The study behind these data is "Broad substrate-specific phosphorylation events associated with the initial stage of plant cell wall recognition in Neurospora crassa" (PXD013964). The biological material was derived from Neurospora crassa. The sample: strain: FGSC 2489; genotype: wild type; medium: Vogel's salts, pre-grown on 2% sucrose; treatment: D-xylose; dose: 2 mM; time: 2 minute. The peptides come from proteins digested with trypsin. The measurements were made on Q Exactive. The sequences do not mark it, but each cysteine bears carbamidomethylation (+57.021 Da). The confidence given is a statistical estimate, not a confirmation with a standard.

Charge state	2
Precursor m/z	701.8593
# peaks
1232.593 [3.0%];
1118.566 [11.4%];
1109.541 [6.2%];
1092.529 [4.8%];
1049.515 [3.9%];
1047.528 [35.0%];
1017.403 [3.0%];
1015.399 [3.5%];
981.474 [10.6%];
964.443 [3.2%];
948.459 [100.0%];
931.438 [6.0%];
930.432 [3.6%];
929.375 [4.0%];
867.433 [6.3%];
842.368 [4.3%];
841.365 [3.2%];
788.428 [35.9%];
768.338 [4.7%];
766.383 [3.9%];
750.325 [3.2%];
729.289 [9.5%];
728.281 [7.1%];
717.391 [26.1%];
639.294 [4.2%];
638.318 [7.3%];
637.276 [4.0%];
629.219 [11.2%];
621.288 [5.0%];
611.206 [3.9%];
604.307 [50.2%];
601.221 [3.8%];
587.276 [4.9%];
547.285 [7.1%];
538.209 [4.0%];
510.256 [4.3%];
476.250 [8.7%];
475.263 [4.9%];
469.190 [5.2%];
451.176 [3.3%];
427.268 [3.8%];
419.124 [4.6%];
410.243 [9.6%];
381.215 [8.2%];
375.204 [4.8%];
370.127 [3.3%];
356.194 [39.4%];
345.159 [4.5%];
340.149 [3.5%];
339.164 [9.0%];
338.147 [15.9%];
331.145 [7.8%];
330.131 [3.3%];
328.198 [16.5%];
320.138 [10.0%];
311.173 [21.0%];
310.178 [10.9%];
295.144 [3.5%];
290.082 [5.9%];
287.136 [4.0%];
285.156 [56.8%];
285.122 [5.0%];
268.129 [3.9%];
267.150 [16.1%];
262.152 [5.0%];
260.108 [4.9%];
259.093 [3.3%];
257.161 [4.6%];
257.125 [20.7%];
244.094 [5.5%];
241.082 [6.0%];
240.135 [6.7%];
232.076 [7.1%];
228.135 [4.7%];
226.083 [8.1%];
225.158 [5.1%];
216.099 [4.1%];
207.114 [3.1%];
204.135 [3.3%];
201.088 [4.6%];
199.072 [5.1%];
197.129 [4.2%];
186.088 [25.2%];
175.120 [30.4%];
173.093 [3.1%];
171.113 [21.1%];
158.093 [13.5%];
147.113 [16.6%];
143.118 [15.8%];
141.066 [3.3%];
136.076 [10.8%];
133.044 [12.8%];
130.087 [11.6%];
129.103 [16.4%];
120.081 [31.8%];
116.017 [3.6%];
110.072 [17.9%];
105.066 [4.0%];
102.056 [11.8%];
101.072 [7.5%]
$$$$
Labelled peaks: [(102.056, "Imm-E"), (133.044, "Imm-C(cam)"), (143.118, "a2"), (158.093, "y1-NH3"), (171.113, "b2"), (173.093, "internal AT"), (175.120, "y1"), (186.088, "internal AN"), (201.088, "internal AE"), (232.076, "internal CA"), (257.125, "internal ANA"), (257.161, "a3"), (260.108, "internal VC"), (268.129, "b3-NH3"), (285.156, "b3"), (287.136, "y2-NH3"), (328.198, "a4"), (331.145, "internal AVC"), (339.164, "b4-NH3"), (345.159, "internal CAI"), (356.194, "b4"), (375.204, "y3"), (476.250, "y4"), (547.285, "y5"), (587.276, "y6-NH3"), (604.307, "y6"), (717.391, "y7"), (788.428, "y8"), (931.438, "y9-NH3"), (948.459, "y9"), (1047.528, "y10"), (1118.566, "y11")]
Shortlist: {"VANAVCAIGATAER": "confident"}
Modifications: only the fixed ones
Formula: C57H99N19O20S
Calculated mass: 1401.7034 Da
Share of listed intensity explained: 57%
Bonds covered: 11 of 13
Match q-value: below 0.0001
Source protein: Adenylosuccinate lyase (ad-4, Q7SBI4)
Residues whose order the peaks leave open: V1-A2, A12-E13